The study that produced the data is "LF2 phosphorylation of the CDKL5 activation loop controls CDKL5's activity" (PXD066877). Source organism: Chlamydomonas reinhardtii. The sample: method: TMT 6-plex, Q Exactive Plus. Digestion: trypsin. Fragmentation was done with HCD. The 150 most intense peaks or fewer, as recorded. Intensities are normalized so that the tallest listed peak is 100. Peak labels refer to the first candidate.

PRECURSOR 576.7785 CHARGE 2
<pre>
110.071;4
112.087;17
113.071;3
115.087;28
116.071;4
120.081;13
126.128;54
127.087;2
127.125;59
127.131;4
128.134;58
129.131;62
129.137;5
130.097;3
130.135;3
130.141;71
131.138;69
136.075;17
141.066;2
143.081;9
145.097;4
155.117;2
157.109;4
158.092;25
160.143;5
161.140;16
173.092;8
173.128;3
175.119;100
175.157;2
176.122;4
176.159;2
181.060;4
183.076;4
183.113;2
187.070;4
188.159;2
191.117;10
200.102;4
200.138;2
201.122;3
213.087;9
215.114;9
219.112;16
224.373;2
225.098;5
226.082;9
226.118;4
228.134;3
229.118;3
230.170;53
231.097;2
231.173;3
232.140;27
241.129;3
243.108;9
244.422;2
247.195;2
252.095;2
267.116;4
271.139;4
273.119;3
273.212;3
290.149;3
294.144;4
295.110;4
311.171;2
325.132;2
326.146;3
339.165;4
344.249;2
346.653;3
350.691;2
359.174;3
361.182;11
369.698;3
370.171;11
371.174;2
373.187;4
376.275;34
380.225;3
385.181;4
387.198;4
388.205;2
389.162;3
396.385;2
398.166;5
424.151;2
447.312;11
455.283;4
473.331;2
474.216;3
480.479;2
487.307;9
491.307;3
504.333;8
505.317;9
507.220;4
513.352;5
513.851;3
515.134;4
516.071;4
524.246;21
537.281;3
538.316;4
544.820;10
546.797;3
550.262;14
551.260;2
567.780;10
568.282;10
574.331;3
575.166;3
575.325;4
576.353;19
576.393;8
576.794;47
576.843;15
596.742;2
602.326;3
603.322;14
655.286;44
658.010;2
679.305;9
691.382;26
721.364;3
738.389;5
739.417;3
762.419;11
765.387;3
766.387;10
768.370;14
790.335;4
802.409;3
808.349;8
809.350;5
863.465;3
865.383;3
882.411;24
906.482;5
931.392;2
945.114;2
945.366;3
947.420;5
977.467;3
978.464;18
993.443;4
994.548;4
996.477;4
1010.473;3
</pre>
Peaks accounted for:
imm. R-NH3	112.09
a2	115.09
reporter	126.13
reporter	127.13
reporter	127.13
reporter	128.13
reporter	129.13
reporter	129.14
reporter	130.14
reporter	130.14
reporter	131.14
imm. Y	136.08
b2	143.08
y1-H2O	157.11
y1-NH3	158.09
y1	175.12
y1 13C	176.12
y2-NH3	215.11
y2	232.14
b3	271.14
internal-NIM	359.17
y3	361.18
b4	385.18
internal-MYE	424.15
y4-NH3	507.22
y4	524.25
y5	655.29
y6	768.37
y7-NH3	865.38
y7	882.41
y8-NH3	993.44
y8	1010.47
Best hit: AAQNIMYEGR [confident, 99%]
Modifications: none
Theoretical neutral mass: 1151.5393 Da
Precursor error: +2.7 ppm
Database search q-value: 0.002
Neutral mass: 1151.542 Da
Residues whose order the peaks leave open: none